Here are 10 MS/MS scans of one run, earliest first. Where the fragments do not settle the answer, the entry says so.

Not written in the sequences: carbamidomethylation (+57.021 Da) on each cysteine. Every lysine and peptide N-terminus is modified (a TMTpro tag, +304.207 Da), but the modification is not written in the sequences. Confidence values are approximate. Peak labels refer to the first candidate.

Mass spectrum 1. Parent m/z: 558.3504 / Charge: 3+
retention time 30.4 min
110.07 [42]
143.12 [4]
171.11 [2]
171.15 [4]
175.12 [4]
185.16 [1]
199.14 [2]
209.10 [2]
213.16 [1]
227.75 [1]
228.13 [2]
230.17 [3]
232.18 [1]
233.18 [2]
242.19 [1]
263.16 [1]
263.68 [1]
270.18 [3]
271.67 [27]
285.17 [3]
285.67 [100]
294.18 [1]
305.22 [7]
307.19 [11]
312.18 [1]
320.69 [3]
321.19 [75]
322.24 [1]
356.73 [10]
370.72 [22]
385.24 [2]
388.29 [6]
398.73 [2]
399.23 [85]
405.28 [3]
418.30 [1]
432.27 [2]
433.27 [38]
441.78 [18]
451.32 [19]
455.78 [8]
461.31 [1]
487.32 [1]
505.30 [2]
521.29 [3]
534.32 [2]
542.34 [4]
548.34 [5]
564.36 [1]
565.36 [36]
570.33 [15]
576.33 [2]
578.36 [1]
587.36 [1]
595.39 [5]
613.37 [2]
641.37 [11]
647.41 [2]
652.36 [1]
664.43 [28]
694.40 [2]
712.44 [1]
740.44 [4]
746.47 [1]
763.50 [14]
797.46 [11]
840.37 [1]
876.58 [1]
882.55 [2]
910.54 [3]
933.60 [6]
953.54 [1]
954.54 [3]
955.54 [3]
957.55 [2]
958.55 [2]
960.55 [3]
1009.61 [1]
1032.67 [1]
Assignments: y1 451.32 | y2 565.36 | y3 664.43 | y4 763.50 | y5 876.58 | y6 933.60 | y7 1032.67 | b1 433.27 | b2 570.33 | b2²⁺ 285.67 | b3 641.37 | b3²⁺ 321.19 | b4 740.44 | b4²⁺ 370.72 | b5 797.46 | b5²⁺ 399.23 | b6 910.54 | b6²⁺ 455.78 | b7 1009.61 | b7²⁺ 505.30 | y2-NH3 548.34 | y3-NH3 647.41 | y4-NH3 746.47 | b3-H2O²⁺ 312.18 | a1 405.28 | a2 542.34 | a3 613.37 | a4 712.44 | a6 882.55 | int AV-CO 143.12 | int AV 171.11 | int VV-CO 171.15 | int IV-CO 185.16 | int VV 199.14 | int HA 209.10 | int IV 213.16 | int AVG 228.13 | int VGI 270.18 | imm. H 110.07 | cleaved tag 305.22
Interpretation: QHAVGIVVNK
Confidence: 0.99
Calculated monoisotopic mass: 1672.0281 Da; Bond coverage: 9 of 9

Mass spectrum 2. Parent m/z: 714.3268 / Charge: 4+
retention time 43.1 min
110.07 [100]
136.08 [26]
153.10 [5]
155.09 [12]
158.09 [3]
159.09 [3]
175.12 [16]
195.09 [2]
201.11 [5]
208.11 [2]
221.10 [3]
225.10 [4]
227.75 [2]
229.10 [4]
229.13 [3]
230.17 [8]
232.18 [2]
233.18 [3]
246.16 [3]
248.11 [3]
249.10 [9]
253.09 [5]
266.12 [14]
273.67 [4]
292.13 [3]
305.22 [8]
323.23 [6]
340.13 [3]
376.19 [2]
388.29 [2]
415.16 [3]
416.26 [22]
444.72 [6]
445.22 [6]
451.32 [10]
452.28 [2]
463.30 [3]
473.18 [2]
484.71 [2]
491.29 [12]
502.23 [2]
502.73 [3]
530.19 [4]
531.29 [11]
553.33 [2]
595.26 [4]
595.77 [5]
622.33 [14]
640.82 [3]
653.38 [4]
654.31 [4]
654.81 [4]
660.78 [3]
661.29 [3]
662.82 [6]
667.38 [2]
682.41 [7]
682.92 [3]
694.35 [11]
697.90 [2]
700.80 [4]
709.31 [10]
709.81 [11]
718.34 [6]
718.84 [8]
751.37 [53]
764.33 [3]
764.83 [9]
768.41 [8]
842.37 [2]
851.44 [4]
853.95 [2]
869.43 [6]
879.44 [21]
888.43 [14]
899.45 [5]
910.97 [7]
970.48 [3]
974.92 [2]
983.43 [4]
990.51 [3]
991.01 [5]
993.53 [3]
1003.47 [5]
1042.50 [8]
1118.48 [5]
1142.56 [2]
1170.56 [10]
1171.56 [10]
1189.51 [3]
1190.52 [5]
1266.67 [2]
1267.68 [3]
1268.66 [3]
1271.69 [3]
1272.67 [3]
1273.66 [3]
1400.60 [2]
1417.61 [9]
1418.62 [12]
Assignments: y1 175.12 | y2 246.16 | y4 416.26 | y5 531.29 | y6 694.35 | y7²⁺ 376.19 | y8 888.43 | y8²⁺ 444.72 | y9 1003.47 | y9²⁺ 502.23 | y10 1118.48 | y11 1189.51 | y11²⁺ 595.26 | y12²⁺ 660.78 | y13 1417.61 | y13²⁺ 709.31 | b1 491.29 | b2 622.33 | b3 751.37 | b4 879.44 | b5 1042.50 | b6 1170.56 | b7²⁺ 654.31 | b8²⁺ 718.34 | y1-NH3 158.09 | y2-NH3 229.13 | y13-NH3 1400.60 | y13-NH3²⁺ 700.80 | y14-H2O²⁺ 764.33 | y14-NH3²⁺ 764.83 | a1 463.30 | a4 851.44 | a6 1142.56 | int HG 195.09 | int PM-CO 201.11 | int DH-CO 225.10 | int PM 229.10 | int DH 253.09 | int QH 266.12 | int QY 292.13 | int PMAD 415.16 | int DHGY 473.18 | int PMADD 530.19 | imm. H 110.07 | imm. Y 136.08 | imm. W 159.09 | cleaved tag 305.22 | y8²⁺ isotope 445.22 | y9²⁺ isotope 502.73 | y11²⁺ isotope 595.77 | b7²⁺ isotope 654.81 | y12²⁺ isotope 661.29 | y13²⁺ isotope 709.81 | b8²⁺ isotope 718.84 | b6 isotope 1171.56 | y11 isotope 1190.52 | y13 isotope 1418.62
Interpretation: WMEQYQHQPMADDHGYDAVAR with an M+2 precursor
Confidence: 0.95
Calculated monoisotopic mass: 2851.2767 Da; Bond coverage: 19 of 20

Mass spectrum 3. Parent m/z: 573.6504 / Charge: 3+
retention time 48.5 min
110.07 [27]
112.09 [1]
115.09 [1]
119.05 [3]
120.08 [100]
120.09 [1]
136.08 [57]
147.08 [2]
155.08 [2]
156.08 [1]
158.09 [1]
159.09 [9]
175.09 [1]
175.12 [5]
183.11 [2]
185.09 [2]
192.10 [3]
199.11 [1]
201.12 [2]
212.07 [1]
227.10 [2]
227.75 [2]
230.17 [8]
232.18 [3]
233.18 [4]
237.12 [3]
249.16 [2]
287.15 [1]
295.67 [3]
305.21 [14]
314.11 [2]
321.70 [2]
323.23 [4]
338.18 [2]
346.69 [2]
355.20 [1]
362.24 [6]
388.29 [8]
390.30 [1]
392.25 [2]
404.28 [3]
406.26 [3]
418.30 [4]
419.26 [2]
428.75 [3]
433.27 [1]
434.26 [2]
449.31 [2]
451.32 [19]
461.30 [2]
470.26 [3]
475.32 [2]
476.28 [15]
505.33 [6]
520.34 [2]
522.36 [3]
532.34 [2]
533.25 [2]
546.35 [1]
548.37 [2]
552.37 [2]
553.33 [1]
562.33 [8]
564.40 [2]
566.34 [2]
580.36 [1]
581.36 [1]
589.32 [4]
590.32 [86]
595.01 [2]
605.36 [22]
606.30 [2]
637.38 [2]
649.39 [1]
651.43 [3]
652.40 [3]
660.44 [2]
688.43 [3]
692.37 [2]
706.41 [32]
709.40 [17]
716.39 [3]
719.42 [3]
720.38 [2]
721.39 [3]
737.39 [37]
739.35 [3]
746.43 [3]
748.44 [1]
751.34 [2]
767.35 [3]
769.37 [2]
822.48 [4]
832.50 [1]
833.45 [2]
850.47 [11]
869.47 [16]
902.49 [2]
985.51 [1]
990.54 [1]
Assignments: y1 451.32 | y3 605.36 | y4 706.41 | y5 869.47 | b1 362.24 | b2 476.28 | b3 590.32 | b4 737.39 | b5 850.47 | b5-NH3 833.45 | a3 562.33 | a4 709.40 | a5 822.48 | imm. F 120.08 | imm. Y 136.08 | cleaved tag 305.21
Interpretation: GNNFLYTN(-nh3)GK
Confidence: 0.75

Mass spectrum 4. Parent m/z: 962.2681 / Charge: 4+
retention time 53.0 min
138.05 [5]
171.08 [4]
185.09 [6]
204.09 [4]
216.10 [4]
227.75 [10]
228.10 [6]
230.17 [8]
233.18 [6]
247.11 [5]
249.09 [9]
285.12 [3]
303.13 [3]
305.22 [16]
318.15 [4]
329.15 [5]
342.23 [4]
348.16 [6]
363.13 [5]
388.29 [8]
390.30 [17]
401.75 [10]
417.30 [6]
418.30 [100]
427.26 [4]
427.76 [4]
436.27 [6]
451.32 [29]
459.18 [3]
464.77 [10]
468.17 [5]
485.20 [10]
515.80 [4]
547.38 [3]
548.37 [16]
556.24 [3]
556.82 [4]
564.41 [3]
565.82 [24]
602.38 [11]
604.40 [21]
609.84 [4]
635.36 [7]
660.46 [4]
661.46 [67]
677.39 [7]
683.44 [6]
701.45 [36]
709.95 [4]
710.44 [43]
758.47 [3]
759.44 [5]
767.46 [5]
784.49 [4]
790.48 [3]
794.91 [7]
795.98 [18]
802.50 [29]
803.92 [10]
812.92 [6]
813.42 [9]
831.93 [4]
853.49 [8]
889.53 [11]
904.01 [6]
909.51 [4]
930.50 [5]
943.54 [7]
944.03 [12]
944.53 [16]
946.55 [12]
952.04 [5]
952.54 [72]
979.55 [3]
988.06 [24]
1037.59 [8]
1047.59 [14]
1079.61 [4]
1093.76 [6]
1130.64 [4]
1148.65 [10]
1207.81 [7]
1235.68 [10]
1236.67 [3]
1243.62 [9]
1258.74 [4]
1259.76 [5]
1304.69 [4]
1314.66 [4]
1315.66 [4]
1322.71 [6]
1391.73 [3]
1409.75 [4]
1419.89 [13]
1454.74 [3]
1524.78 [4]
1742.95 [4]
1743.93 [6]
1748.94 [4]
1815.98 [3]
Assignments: y1 451.32 | y2 564.41 | y3 661.46 | y4 1093.76 | y4²⁺ 547.38 | y5 1207.81 | y5²⁺ 604.40 | y7 1419.89 | y7²⁺ 710.44 | y8²⁺ 767.46 | y9²⁺ 795.98 | y10²⁺ 853.49 | y11²⁺ 904.01 | y12²⁺ 952.54 | y12³⁺ 635.36 | y13²⁺ 988.06 | y14²⁺ 1037.59 | b1 418.30 | b3 602.38 | b4 701.45 | b5 802.50 | b6 889.53 | b7 946.55 | b8 1047.59 | b9 1148.65 | b10 1235.68 | b11 1322.71 | b12 1409.75 | y8-H2O²⁺ 758.47 | y12-H2O²⁺ 943.54 | y12-NH3²⁺ 944.03 | y13-NH3²⁺ 979.55 | b4-H2O 683.44 | b5-H2O 784.49 | b9-H2O 1130.64 | b11-H2O 1304.69 | b12-H2O 1391.73 | a1 390.30 | int PS 185.09 | int NT 216.10 | int M(ox)V 247.11 | int TM(ox) 249.09 | int SNT-H2O 285.12 | int SNT 303.13 | int M(ox)VA 318.15 | int TM(ox)V 348.16 | int NTM(ox) 363.13 | int PTDGN 485.20 | int PDNK 759.44 | cleaved tag 305.22 | y12-NH3²⁺ isotope 944.53
Interpretation: IPSVTSGTTSSSNTM(ox)VAPTDGNPDNKPIK with an M+1 precursor
Confidence: 0.98
Calculated monoisotopic mass: 3844.0346 Da; Bond coverage: 24 of 28

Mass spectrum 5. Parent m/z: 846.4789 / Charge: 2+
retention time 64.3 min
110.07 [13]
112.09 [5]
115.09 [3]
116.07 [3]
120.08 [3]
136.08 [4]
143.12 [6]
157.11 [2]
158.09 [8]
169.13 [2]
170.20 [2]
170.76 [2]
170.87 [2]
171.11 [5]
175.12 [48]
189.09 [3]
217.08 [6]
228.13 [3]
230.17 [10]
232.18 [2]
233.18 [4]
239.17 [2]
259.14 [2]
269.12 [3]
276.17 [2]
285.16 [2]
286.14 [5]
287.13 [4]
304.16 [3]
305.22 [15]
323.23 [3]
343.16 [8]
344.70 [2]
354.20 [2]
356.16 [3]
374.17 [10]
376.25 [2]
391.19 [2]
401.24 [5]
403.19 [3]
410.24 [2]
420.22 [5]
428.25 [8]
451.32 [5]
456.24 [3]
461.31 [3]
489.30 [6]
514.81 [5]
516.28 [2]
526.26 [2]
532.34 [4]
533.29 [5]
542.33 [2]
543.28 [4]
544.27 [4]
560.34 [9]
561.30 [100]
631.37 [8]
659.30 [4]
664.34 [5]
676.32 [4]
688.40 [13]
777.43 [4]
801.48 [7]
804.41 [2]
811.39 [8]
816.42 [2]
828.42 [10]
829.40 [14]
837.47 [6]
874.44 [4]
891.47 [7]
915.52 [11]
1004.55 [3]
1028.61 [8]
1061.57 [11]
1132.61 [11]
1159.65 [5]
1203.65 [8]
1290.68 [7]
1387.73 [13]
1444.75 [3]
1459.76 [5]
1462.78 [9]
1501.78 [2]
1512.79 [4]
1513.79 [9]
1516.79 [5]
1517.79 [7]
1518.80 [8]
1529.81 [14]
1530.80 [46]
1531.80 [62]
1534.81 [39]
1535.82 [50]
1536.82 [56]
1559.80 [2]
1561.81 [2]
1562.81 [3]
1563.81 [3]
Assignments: y1 175.12 | y2 276.17 | y4 420.22 | y6 664.34 | y7 777.43 | y8 891.47 | y9 1004.55 | y10 1061.57 | y11 1132.61 | y12 1203.65 | y13 1290.68 | b2 489.30 | b3 560.34 | b4 631.37 | b5 688.40 | b6 801.48 | b7 915.52 | b8 1028.61 | b9 1159.65 | y1-H2O 157.11 | y1-NH3 158.09 | y2-NH3 259.14 | y4-NH3 403.19 | y5-NH3 516.28 | y8-NH3 874.44 | b3-H2O 542.33 | a2 461.31 | a3 532.34 | prec-H2O²⁺ 837.47 | int GIN 285.16 | int SAAG 287.13 | imm. R-NH3 112.09 | cleaved tag 305.22
Interpretation: PSAAGINLMIGSTR
Confidence: 0.99
Calculated monoisotopic mass: 1690.9361 Da; Bond coverage: 12 of 13

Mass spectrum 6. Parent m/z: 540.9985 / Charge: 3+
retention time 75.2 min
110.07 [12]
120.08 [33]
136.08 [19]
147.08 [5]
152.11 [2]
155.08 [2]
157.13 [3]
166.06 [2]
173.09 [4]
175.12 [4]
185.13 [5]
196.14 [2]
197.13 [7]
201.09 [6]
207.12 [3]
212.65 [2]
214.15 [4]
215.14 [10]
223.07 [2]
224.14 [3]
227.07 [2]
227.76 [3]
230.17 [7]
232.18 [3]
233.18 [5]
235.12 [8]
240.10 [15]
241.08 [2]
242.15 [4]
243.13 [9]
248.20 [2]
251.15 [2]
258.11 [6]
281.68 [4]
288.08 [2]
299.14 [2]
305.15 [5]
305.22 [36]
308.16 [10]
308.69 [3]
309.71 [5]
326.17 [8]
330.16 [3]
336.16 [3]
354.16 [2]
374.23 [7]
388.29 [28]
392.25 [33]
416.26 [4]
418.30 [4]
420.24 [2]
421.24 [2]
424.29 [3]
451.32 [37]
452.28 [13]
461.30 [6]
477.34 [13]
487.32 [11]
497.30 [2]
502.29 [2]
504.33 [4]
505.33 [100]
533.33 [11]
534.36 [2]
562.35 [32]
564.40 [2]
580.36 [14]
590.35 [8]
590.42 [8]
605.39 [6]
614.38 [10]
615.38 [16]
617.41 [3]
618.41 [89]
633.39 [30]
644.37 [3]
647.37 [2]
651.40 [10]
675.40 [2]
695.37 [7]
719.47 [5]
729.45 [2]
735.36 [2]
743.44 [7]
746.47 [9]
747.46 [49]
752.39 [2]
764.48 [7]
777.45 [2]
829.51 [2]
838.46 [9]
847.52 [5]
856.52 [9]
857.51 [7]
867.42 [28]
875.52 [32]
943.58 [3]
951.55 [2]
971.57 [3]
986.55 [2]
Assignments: none
Interpretation: not identified

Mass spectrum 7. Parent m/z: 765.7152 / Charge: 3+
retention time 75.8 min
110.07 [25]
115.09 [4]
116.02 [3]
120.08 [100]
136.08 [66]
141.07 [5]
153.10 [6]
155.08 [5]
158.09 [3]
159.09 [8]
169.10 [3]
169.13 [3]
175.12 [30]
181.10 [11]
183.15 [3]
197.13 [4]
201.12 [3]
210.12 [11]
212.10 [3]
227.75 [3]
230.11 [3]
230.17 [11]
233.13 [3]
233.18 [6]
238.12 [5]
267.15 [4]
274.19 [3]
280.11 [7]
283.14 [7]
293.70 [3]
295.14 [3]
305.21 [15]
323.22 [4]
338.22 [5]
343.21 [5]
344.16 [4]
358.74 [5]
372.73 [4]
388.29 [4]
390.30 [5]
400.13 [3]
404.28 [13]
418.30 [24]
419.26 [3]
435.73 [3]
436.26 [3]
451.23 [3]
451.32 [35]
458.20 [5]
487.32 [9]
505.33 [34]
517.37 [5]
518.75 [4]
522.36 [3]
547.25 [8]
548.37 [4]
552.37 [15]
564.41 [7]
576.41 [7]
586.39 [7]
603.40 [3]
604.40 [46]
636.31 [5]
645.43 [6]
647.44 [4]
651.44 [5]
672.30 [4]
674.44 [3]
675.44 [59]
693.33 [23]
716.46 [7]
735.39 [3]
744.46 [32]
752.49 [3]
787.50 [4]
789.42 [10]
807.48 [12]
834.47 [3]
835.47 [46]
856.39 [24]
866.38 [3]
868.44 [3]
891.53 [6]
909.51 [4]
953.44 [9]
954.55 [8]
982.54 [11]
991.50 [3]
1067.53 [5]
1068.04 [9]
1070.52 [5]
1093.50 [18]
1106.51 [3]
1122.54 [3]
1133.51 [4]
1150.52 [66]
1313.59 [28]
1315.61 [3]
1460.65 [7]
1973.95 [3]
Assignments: y1 175.12 | y3 451.23 | y5 636.31 | y6 693.33 | y7 856.39 | y8 953.44 | y9²⁺ 518.75 | y10 1093.50 | y10²⁺ 547.25 | y11 1150.52 | y12 1313.59 | y13 1460.65 | b1 418.30 | b2 505.33 | b3 604.40 | b4 675.44 | b5 835.47 | b6 982.54 | y1-NH3 158.09 | y11-NH3 1133.51 | b2-H2O 487.32 | b3-H2O 586.39 | b16-H2O 1973.95 | a1 390.30 | a3 576.41 | a4 647.44 | a5 807.48 | int GT(-h2o) 141.07 | int T(-h2o)P-CO 153.10 | int T(-h2o)P 181.10 | int GT(-h2o)P 238.12 | int GGT(-h2o)P 295.14 | int T(-h2o)PY 344.16 | imm. F 120.08 | imm. Y 136.08 | cleaved tag 305.21
Interpretation: LSVACFYGGT(-h2o)PYGGQFER
Confidence: 0.90
Calculated monoisotopic mass: 2294.1115 Da; Bond coverage: 15 of 17

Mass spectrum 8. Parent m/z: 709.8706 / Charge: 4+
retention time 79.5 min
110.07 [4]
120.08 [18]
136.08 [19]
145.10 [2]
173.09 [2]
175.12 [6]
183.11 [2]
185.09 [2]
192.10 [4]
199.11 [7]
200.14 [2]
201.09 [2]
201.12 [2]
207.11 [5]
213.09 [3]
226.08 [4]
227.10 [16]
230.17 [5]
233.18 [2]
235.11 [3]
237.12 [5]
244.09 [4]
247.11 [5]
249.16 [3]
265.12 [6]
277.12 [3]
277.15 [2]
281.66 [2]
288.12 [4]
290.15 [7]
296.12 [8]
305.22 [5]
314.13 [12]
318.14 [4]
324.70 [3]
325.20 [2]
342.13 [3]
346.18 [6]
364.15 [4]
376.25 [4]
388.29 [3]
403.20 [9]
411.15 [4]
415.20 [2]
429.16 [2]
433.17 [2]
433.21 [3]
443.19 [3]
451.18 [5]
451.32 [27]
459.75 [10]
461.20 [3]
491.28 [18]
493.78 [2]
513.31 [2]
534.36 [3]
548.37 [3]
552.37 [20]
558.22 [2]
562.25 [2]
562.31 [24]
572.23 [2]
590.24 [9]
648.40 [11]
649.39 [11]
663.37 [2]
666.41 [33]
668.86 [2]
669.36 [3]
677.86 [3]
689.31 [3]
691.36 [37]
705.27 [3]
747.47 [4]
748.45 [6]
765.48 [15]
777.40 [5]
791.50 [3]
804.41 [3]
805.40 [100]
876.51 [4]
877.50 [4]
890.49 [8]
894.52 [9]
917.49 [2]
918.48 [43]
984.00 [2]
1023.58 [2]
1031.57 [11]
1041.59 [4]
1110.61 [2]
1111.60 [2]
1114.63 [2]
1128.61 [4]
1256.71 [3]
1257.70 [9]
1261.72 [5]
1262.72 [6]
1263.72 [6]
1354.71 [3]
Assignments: y1 451.32 | y2 552.37 | y3 666.41 | y4 765.48 | y5 894.52 | y6 1041.59 | y9 1354.71 | y9²⁺ 677.86 | b1 376.25 | b2 491.28 | b3 562.31 | b4 691.36 | b5 805.40 | b6 918.48 | b7 1031.57 | y2-H2O 534.36 | y3-H2O 648.40 | y3-NH3 649.39 | y3-H2O²⁺ 324.70 | y3-NH3²⁺ 325.20 | y4-H2O 747.47 | y4-NH3 748.45 | y5-H2O 876.51 | y6-H2O 1023.58 | y7-H2O 1110.61 | y7-NH3 1111.60 | y9-H2O²⁺ 668.86 | y9-NH3²⁺ 669.36 | a4 663.37 | a5 777.40 | a6 890.49 | int TA-CO 145.10 | int TA 173.09 | int DP-CO 185.09 | int PE-CO 199.11 | int AE 201.09 | int SF-CO 207.11 | int DP 213.09 | int EN-H2O 226.08 | int PE 227.10 | int SF 235.11 | int YT-CO 237.12 | int EN 244.09 | int YT-H2O 247.11 | int IY-CO 249.16 | int YT 265.12 | int FE 277.12 | int IY 277.15 | int TAD 288.12 | int PES-H2O 296.12 | int PES 314.13 | int DPE 342.13 | int ESF 364.15 | int DPES 429.16 | int YTAD 451.18 | int PESF 461.20 | int PESFE 590.24 | int PESFEV 689.31 | imm. F 120.08 | imm. Y 136.08 | cleaved tag 305.22
Interpretation: ADAENLIYTADPESFEVNTK with an M+1 precursor
Confidence: 0.99
Calculated monoisotopic mass: 2834.4471 Da; Bond coverage: 14 of 19

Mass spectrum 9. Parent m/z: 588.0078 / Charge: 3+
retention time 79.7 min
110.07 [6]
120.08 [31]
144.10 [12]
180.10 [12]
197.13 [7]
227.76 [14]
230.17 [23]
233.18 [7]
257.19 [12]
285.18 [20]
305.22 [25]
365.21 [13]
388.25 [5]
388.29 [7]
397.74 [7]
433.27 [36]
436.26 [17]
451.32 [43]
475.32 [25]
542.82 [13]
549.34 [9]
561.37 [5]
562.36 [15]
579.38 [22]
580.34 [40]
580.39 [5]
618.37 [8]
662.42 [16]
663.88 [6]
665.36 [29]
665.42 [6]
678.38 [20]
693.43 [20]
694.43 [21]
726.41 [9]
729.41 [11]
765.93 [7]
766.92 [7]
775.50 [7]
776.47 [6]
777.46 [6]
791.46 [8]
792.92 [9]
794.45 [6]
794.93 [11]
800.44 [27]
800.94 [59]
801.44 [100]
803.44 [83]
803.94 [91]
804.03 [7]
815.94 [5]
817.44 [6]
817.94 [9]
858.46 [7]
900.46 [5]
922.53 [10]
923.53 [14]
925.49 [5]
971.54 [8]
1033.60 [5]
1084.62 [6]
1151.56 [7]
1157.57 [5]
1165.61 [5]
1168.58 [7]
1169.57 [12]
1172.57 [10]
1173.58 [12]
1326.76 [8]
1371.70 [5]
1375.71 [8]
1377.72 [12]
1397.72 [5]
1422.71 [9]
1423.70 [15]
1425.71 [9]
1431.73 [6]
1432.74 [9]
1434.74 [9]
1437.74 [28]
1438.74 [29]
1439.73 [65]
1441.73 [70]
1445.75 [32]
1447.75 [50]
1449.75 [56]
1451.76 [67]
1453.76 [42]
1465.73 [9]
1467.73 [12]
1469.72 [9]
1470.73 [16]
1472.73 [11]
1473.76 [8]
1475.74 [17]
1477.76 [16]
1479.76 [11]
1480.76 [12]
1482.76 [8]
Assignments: none
Interpretation: no reliable match

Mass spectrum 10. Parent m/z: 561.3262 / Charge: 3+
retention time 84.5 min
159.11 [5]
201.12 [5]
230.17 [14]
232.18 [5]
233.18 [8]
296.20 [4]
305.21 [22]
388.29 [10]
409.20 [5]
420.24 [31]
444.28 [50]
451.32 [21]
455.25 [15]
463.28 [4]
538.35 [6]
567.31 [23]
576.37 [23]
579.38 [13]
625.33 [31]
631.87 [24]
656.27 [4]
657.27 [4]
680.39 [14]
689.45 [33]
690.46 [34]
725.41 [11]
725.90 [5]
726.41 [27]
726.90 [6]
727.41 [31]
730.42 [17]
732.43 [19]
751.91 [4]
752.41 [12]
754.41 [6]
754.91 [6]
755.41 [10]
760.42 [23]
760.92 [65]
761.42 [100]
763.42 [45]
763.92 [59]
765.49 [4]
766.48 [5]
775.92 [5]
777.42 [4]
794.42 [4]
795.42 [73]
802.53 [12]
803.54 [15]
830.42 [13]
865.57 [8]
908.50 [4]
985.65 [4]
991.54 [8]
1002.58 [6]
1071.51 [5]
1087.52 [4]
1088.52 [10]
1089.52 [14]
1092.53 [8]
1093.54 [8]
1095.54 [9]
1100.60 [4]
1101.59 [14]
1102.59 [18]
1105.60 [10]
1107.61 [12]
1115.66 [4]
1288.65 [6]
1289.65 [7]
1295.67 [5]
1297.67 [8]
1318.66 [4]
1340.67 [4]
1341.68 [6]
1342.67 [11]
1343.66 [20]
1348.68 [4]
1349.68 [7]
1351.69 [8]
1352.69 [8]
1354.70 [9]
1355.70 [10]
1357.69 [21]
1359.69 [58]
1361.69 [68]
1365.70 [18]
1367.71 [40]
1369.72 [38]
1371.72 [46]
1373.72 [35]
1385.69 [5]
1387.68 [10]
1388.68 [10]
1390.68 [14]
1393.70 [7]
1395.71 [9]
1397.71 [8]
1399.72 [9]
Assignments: none
Interpretation: unknown

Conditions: The sample derives from Homo sapiens. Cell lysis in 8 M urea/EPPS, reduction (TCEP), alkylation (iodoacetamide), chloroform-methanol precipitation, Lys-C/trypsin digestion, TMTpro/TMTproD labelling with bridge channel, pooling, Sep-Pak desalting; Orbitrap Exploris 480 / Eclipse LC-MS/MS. Sample conditions: material: cells. The peptides come from proteins digested with trypsin. Precursor fragmentation: HCD.